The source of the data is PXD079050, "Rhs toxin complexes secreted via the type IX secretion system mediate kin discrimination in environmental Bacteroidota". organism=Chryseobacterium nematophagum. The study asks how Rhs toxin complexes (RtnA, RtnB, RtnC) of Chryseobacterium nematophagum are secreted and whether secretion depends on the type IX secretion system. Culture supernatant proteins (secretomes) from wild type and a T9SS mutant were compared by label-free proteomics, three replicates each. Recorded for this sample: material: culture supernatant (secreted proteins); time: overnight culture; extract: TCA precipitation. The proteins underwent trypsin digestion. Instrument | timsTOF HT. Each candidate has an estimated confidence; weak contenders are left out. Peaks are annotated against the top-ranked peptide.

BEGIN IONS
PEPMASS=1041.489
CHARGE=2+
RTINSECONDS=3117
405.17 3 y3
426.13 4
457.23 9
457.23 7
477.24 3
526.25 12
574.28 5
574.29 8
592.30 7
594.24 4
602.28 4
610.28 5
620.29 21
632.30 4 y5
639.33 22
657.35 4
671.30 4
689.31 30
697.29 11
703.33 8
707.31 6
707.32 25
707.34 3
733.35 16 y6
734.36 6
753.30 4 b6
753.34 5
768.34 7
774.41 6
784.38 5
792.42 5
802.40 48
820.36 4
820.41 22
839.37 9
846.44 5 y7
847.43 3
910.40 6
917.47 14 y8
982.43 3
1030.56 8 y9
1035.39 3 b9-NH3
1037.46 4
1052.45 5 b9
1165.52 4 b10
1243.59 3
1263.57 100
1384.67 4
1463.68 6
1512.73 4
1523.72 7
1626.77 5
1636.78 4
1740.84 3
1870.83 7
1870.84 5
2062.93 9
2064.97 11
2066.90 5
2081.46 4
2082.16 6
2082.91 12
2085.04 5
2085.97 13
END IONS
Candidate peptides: {"FFDDLDNNAIAITNIDDR": "90%"}
Molecular formula: C90H136N24O33 | Theoretical neutral mass: 2080.9702 Da | Intensity explained: 11% | From protein: UDP-N-acetylmuramoyl-L-alanyl-D-glutamate--2,6-diaminopimelate ligase (murE, A0A3M7LD83) | Species: Chryseobacterium nematophagum | Measured neutral mass: 2080.963 Da
Likely co-fragmented peptide: EVDIYSIPEGWM(+15.99)GLDAGSK/2 at m/z 1041.99, with b4 457.23, b5 620.29, b6 707.32, b7 820.41, y12 1263.57